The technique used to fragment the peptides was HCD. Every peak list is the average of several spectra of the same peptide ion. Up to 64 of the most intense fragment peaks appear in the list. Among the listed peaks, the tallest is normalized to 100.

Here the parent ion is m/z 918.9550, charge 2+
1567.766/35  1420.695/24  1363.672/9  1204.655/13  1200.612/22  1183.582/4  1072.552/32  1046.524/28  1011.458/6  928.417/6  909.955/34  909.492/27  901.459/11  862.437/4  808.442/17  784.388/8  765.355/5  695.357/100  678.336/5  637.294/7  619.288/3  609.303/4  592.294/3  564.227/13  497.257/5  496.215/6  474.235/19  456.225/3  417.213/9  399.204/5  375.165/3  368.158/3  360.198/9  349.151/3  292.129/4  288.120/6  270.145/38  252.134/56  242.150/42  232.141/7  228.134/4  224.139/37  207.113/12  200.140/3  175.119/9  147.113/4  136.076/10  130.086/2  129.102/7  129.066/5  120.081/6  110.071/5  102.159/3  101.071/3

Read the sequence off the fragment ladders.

In neutral form, the 2+ precursor at m/z 918.9550 has a mass of 1835.895 Da.

The y series goes from the C-terminus, and its starting value is water plus a proton (19.018):
y1 175.119: +156.101 = R
y2 232.141: +57.022 = G
y3 360.198: +128.057 = Q
y4 497.257: +137.059 = H
y6 695.357: +198.100 = a gap that fits P + T (order open)
y7 808.442: +113.085 = L/I
y8 909.492: +101.050 = T
y9 1072.552: +163.060 = Y
y10 1200.612: +128.060 = Q
y11 1363.672: +163.060 = Y
y12 1420.695: +57.023 = G
y13 1567.766: +147.071 = F
Difference between MH+ and the last y ion: 269.14 = an unread stretch

In the b series, reading runs from the N-terminus and begins at a proton (1.007):
b? 270.145: +269.138 = an unread stretch
b? 417.213: +147.068 = F
b? 474.235: +57.022 = G
b? 637.294: +163.059 = Y
b? 765.355: +128.061 = Q
b? 928.417: +163.062 = Y

What the steps support is [gap 269.138]FGYQYTL[gap 198.100]HQGR; they leave the rest open. L = Leu or Ile.

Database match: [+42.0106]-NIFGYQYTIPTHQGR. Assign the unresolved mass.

- [+42.0106]-NI: calculated 269.138, observed 269.138
- PT: calculated 198.100, observed 198.100
Whole peptide: calculated 1835.895 Da, measured 1835.895.

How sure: 99%
Matched peaks:
- y1, 175.119
- y2, 232.141
- y3, 360.198
- y4, 497.257
- y6, 695.357
- y7, 808.442
- y8, 909.492
- y9, 1072.552
- y10, 1200.612
- y11, 1363.672
- y12, 1420.695
- y13, 1567.766
- y13 2+, 784.388
- b2, 270.145
- b3, 417.213
- b4, 474.235
- b5, 637.294
- b6, 765.355
- b7, 928.417
- y6-NH3, 678.336
- y10-NH3, 1183.582
- y10-NH3 2+, 592.294
- b2-H2O, 252.134
- b3-H2O, 399.204
- b4-H2O, 456.225
- b5-H2O, 619.288
- b8-H2O, 1011.458
- a1, 129.066
- a2, 242.150
- a5, 609.303
- p-H2O 2+, 909.955
- int. YQ, 292.129
- int. GYQ, 349.151
- int. FGY, 368.158
- int. FGYQ, 496.215
- Imm-Q, 101.071
- Imm-H, 110.071
- Imm-F, 120.081
- Imm-Y, 136.076